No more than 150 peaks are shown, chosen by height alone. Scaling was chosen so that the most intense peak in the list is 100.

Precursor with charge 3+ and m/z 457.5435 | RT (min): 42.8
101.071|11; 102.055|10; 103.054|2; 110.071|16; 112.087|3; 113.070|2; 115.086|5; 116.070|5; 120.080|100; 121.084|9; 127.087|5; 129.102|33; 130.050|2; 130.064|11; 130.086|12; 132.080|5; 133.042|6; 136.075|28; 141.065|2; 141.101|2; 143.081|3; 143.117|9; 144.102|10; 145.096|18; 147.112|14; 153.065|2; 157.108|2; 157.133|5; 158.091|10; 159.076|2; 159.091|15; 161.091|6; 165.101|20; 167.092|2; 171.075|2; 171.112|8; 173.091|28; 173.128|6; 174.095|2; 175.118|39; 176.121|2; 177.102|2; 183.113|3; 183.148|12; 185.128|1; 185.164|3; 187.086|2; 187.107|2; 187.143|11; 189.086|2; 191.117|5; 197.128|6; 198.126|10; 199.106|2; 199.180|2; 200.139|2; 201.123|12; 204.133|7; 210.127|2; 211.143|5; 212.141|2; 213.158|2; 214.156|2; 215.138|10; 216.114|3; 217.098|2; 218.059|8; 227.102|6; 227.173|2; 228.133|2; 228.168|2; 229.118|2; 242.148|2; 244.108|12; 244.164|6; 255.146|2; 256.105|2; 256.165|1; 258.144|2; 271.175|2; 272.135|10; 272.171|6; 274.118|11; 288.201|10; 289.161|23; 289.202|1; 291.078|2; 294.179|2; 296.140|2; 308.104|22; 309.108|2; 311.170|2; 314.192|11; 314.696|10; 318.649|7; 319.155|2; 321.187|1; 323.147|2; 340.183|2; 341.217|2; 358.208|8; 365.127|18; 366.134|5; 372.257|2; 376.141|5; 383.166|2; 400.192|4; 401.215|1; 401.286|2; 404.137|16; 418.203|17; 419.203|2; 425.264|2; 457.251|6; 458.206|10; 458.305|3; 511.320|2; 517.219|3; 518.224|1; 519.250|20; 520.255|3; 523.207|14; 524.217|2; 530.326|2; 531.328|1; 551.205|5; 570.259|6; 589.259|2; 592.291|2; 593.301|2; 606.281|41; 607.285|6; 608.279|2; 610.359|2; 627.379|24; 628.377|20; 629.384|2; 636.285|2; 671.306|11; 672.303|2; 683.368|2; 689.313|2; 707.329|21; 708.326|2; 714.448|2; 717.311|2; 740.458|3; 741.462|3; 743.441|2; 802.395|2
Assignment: FC(cam)GWITSTENR
Assignment confidence: 99%
Not ruled out: n/a
Modified residues: carbamidomethylation on C2; Calculated mass: 1369.6085 Da; Mass error: +0.1 ppm; Backbone bonds with an ion: 9 of 10; Protein match: Photosystem II protein D1 (psbA, A0T0G9); Taxon: Phaeodactylum tricornutum; Order not shown by the fragments: F1-C2
Fragment matches: y1 (175.12); y2 (289.16); y3 (418.20); y4 (519.25); y5 (606.28); y6 (707.33); b2 (308.10); b3 (365.13); b4 (551.21); y1-18 (157.11); y1-17 (158.09); y2-17 (272.14); y3-18 (400.19); y5-17 (589.26); y6-18 (689.31); y7-18 (802.40); a4 (523.21); internal WIT (401.22); internal C(cam)GW (404.14); internal C(cam)GWI (517.22); imm E (102.06); imm R-17 (112.09); imm F (120.08); imm C(cam) (133.04); imm W (159.09); imm F iso1 (121.08); y1 iso1 (176.12); b2 iso1 (309.11); b3 iso1 (366.13); y3 iso1 (419.20); internal C(cam)GWI iso1 (518.22); y4 iso1 (520.26); y5 iso1 (607.29)

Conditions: Sample source (organism): Phaeodactylum tricornutum. Experimental condition: material: cells. enzyme=trypsin. Data were collected on Q Exactive Plus.